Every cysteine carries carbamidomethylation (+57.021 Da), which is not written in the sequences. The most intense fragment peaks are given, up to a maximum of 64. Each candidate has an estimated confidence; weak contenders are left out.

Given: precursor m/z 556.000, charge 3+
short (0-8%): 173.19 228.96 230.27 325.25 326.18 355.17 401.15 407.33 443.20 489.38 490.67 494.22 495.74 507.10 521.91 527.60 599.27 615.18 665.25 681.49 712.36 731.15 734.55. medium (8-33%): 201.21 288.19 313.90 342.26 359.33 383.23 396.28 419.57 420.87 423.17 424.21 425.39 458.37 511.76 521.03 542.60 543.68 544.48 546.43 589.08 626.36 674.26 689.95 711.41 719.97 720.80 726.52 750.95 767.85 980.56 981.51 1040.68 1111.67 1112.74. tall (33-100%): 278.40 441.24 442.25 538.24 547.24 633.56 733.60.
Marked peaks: y3 +ARL 359.33, y4 +V 458.37, y5^2+ +P 278.40, y6 +A 626.36, y6^2+ 313.90, y12^2+ 633.56, y14^2+ +SI 733.60, y14^3+ 489.38, b2 +SI 201.21, b4 +SI 401.15, b10 1040.68, b10^2+ 521.03, b11 +A 1111.67, y3-NH3 342.26, b4-H2O 383.23, a2 173.19, b3 or y2 288.19, y13^2+ or b14^2+ 689.95, b11 13C 1112.74
Possible identities:
1. SISIPVKSDIAPVARL 0.99
Mods: none
Chemical formula: C75H132N20O22
Theoretical neutral mass: 1664.9825 Da
Intensity explained: 43%
Backbone bonds with an ion: 6 of 15
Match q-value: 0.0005
Source protein: Alpha-2-macroglobulin (A2M, P01023)
Location: 525-540
Taxon: Homo sapiens

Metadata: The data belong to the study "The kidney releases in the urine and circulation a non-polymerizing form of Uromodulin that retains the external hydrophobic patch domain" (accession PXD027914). The sample was prepared from Homo sapiens. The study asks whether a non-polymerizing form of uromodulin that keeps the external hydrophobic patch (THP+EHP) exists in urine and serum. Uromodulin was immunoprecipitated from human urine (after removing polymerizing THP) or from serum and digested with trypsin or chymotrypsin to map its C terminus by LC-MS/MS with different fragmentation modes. Conditions of this sample: method: Orbitrap Fusion Lumos, chymotrypsin digest, CID. Protein digestion was performed with chymotrypsin. Fragmentation: CID. Fragment masses are of low resolution, good to about 0.5 m/z.